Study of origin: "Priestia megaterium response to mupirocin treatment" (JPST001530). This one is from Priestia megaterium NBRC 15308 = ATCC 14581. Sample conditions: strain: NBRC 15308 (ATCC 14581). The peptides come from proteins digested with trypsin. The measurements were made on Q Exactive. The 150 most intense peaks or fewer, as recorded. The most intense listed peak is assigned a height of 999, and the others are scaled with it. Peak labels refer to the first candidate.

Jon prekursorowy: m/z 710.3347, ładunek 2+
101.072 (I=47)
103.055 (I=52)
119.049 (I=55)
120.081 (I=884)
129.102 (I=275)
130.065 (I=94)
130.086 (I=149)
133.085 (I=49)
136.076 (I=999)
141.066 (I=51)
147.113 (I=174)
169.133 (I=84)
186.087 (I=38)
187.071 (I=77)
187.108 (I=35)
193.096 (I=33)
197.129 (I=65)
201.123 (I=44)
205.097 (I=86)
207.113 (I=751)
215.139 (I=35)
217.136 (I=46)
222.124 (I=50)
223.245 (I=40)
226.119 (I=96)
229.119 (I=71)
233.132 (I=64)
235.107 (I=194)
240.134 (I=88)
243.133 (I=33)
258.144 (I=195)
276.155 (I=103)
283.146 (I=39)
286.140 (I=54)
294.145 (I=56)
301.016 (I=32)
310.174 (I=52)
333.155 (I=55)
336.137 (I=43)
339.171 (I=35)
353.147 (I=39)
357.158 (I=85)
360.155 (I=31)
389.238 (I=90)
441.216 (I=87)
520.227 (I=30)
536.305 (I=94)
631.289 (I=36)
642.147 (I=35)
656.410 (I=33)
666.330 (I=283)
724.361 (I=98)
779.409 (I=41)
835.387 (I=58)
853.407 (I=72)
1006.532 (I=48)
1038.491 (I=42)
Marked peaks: y1 +K (147.113) | y2 +E (276.155) | y3 +I (389.238) | y4 +F (536.305) | y6 +GM (724.361) | y7 +E (853.407) | y9 +GQ (1038.491) | b2 +AY (235.107) | y1-H2O (129.102) | y1-NH3 (130.086) | y2-H2O (258.144) | y7-H2O (835.387) | a2 (207.113) | int(GQ) (186.087) | int(FG) (205.097) | int(IE-CO) (215.139) | int(IE) (243.133) | int(FGQ) (333.155) | int(GMF) (336.137) | imm(Q) (101.072) | imm(F) (120.081) | imm(Y) (136.076)
Interpretation: AYFGQEGMFIEK 99%
Formula: C66H94N14O19S
Theoretical neutral mass: 1418.6540 Da
Error: +0.6 ppm
Explained intensity: 68%
Bonds covered: 8 of 11
Taxon: Priestia megaterium
Observed mass: 1418.655 Da
Looks chimeric with: ADVEGGLLPQMYK, 2+, precursor 710.86. Ions: b2 (187.071) | b3 (286.140) | y2 (310.174) | y3 (441.216) | y5 (666.330) | y6 (779.409) | y9 (1006.532)